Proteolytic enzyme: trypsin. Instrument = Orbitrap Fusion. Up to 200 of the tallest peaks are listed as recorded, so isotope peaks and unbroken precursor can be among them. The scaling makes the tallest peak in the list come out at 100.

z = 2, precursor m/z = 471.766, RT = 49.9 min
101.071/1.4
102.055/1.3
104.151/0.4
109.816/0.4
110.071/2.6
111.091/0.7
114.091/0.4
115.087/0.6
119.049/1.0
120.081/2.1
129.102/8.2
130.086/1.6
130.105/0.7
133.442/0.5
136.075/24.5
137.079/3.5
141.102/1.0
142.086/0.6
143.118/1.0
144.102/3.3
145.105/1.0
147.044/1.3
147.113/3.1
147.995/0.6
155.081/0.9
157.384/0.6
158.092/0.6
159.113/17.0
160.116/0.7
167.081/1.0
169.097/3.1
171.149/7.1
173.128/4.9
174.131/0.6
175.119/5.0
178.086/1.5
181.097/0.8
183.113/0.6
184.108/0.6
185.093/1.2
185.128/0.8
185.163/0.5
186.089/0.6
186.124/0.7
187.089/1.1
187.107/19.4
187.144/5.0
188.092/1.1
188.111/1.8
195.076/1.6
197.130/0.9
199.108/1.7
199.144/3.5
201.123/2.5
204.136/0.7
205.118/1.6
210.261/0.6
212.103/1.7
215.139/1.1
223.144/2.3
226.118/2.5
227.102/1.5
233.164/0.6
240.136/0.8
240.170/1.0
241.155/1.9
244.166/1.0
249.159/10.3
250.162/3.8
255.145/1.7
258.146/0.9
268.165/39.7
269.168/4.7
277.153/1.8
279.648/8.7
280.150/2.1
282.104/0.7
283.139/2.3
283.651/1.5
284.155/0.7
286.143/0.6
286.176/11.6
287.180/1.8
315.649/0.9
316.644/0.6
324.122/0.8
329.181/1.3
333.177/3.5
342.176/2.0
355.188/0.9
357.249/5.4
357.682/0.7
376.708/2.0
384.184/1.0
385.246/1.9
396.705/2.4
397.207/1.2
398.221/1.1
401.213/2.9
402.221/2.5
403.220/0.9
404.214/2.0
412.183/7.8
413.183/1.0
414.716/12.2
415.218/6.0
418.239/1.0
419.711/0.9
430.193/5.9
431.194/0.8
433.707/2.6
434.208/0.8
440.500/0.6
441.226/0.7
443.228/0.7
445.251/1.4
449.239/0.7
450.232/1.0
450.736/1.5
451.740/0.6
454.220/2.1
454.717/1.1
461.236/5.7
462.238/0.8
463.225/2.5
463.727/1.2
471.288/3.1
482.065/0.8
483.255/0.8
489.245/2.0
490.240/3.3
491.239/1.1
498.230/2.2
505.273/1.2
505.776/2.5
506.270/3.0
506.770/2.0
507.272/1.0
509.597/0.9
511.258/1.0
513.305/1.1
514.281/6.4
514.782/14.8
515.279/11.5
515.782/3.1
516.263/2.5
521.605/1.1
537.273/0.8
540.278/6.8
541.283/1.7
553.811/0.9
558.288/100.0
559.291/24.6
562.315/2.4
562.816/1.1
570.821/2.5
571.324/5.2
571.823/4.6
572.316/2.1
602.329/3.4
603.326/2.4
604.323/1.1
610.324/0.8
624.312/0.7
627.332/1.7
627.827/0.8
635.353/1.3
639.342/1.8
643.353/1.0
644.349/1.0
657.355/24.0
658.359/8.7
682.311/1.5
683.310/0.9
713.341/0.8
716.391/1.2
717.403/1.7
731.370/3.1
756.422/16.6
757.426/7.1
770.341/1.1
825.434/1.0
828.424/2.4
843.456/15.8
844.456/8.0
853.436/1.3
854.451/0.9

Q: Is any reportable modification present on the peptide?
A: Nope.

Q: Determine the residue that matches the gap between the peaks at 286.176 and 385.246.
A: Subtraction gives 99.070, which matches the residue mass of valine (V) (99.068).

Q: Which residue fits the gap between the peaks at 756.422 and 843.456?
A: Taking the difference yields 87.034, in agreement with serine (S), residue mass 87.032.

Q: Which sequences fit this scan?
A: {"VSVVPGAGEK": "99%"}

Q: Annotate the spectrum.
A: y1 (147.113), y3 (333.177), y4 (404.214), y5 (461.236), y6 (558.288), y6++ (279.648), y7 (657.355), y7++ (329.181), y8 (756.422), y9 (843.456), b2 (187.107), b3 (286.176), b4 (385.246), y1-H2O (129.102), y1-NH3 (130.086), y2-H2O (258.146), y5-H2O (443.228), y6-H2O (540.278), y7-H2O (639.342), b2-H2O (169.097), b3-H2O (268.165), a2 (159.113), a4 (357.249), int. PG (155.081), int. VV-CO (171.149), int. GAG (186.089), int. VP (197.130), int. VV (199.144), int. PGA (226.118), int. PGAG (283.139), int. PGAGE (412.183), imm. E (102.055), y1-H2O 13C (130.105), a2 13C (160.116), b2 13C (188.111), b3-H2O 13C (269.168), y6++ 13C (280.150), b3 13C (287.180), int. PGAGE 13C (413.183), y5 13C (462.238), y6-H2O 13C (541.283), y6 13C (559.291), y7 13C (658.359), y8 13C (757.426), y9 13C (844.456)

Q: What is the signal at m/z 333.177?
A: m/z 333.177 is identified as y3, representing the last 3 residues (GEK), charge 1+.

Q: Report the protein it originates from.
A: Ion-translocating oxidoreductase complex subunit B (rnfB, A0A3E2VF21, Enterocloster citroniae), residues 128 to 137 (shared; other genes: 2).